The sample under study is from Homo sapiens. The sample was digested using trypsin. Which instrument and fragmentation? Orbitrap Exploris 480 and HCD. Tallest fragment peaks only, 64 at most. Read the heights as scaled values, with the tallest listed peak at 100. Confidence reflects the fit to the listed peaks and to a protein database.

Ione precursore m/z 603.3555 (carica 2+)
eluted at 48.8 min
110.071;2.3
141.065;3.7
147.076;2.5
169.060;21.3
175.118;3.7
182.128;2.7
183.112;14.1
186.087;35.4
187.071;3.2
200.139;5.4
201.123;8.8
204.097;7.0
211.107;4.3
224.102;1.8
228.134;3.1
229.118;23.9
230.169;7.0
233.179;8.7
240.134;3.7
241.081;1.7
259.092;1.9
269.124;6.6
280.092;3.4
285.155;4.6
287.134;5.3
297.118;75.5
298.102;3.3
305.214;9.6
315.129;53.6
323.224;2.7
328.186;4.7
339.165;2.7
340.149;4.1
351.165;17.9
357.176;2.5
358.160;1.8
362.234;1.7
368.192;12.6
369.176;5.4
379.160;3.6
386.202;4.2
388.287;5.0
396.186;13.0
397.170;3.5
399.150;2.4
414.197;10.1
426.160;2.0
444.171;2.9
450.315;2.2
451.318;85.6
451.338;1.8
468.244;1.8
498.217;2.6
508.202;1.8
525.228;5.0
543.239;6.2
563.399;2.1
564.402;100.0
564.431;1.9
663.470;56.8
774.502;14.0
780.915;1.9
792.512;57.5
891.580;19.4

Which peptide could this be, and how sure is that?
EGQVEVLK[TMTpro]
Posterior probability: 0.99

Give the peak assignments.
[(564.402, "y2+"), (451.318, "y1+"), (297.118, "b3-H2O+"), (792.512, "y4+"), (663.470, "y3+"), (315.129, "b3+"), (186.087, "internal-GQ"), (229.118, "internal-VE"), (169.060, "b2-H2O+"), (891.580, "y5+"), (774.502, "y4-H2O+"), (396.186, "b4-H2O+"), (414.197, "b4+"), (305.214, "tag ion"), (201.123, "internal-VE-CO"), (543.239, "b5+"), (200.139, "internal-QV-CO"), (287.134, "a3+"), (525.228, "b5-H2O+"), (328.186, "internal-VEV"), (285.155, "internal-GQV"), (211.107, "internal-VE-H2O"), (386.202, "a4+"), (397.170, "b4-NH3+"), (298.102, "b3-NH3+"), (187.071, "b2+"), (228.134, "internal-QV"), (339.165, "internal-QVE-H2O"), (357.176, "internal-QVE")]